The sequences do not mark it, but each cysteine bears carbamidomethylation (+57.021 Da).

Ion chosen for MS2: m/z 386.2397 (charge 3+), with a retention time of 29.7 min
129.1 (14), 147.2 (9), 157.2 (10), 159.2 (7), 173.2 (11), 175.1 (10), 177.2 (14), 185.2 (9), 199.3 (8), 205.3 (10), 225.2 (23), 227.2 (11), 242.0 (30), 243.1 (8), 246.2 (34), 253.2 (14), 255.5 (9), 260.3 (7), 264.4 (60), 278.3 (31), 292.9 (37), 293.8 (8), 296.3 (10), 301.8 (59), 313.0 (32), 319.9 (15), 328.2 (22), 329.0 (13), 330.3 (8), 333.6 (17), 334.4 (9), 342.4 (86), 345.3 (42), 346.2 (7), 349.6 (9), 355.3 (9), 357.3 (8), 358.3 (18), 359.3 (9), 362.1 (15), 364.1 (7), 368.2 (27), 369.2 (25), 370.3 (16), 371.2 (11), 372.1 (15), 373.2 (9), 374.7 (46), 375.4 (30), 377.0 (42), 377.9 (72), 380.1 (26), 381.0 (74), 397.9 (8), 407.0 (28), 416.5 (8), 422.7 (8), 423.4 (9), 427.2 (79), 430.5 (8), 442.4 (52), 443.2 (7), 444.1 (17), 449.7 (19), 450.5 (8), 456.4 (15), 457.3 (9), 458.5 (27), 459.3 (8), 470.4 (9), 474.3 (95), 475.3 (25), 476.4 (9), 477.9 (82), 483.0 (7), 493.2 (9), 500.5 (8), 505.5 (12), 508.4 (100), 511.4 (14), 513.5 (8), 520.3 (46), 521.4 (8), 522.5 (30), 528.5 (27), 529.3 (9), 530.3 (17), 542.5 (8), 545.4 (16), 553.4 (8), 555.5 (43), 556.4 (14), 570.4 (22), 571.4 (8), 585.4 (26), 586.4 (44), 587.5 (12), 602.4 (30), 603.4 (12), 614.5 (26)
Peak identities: 157.2 y1-H2O, 175.1 y1, 225.2 b2-NH3, 246.2 y2, 278.3 b5(2+), 301.8 y5(2+), 342.4 b6(2+), 345.3 y3, 358.3 y6(2+), 407.0 b7(2+), 442.4 b4, 443.2 b4 13C, 458.5 y8(2+), 474.3 y4, 475.3 y4 13C, 522.5 y9(2+), 555.5 b5, 556.4 b5 13C, 602.4 y5, 603.4 y5 13C
Best candidate: LKSIIQEVAR
Est. probability: 0.99
Mods: none | Elemental formula: C51H93N15O15 | Matched intensity: 30% | Bond coverage: 8 of 9 | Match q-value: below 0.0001 | Neutral mass: 1155.697 Da

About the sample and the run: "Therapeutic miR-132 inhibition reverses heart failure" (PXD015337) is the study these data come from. Sampled organism(s): Rattus norvegicus. Neonatal rat cardiomyocytes were transfected with pre-miR-132 or a negative control miRNA to study how miR-132 overexpression changes the membrane proteome. The proteomic data support a larger study of antimiR-132 as a heart failure therapy. Membrane protein extraction (Mem-PER kit), urea/thiourea denaturation, DTT/iodoacetamide, acetone precipitation, trypsin digestion, C18 cleanup; nanoLC 2 h gradient, Orbitrap Fusion Lumos, CID MS2 in ion trap; each sample injected twice. The protein sample was treated with trypsin for digestion. Which instrument? Orbitrap Fusion Lumos. Fragment masses are of low resolution, good to about 0.5 m/z.